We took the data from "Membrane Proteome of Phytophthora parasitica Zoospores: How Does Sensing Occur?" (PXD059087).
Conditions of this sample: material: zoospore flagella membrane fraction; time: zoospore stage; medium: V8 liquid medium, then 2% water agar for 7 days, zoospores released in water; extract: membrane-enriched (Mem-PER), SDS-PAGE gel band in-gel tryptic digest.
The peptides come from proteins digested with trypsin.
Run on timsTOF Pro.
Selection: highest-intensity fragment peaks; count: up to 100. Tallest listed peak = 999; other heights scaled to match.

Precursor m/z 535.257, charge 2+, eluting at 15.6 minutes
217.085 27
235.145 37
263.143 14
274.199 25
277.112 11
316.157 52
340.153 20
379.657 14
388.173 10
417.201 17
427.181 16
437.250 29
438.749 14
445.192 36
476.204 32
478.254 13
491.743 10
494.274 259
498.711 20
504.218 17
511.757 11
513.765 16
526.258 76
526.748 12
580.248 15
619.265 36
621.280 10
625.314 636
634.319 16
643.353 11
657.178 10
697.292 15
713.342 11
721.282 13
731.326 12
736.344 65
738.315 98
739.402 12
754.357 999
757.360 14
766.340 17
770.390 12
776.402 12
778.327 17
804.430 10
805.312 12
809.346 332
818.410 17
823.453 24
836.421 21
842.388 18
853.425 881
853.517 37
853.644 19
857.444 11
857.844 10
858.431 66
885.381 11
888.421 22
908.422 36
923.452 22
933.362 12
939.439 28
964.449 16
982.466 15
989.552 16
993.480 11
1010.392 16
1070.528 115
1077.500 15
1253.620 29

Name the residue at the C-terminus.
Residue: arginine (R).

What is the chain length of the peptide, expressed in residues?
Number of residues: 9.

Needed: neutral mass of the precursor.
Neutral mass = 2 × (m/z − 1.00728) = 1068.499 Da.

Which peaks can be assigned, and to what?
754.357: y6; 853.425: y7; 625.314: y5; 494.274: y4; 736.344: y6-H2O; 445.192: b4; 437.250: y3; 217.085: b2; 417.201: a4; 964.449: y8-H2O; 427.181: b4-H2O; 982.466: y8; 526.748: precursor-NH3++; 491.743: y8++

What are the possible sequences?
SEVEMGYVR
Confidence in the match: high
Next best: none found

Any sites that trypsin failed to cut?
It has none.

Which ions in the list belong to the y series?
y3, y4, y5, y6, y7 and y8.

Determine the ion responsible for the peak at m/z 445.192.
Peak at m/z 445.192, assigned b4: the first 4 residues (SEVE), charge 1+.

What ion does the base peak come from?
The peak at m/z 754.357 is y6: the last 6 residues (EMGYVR), charge 1+.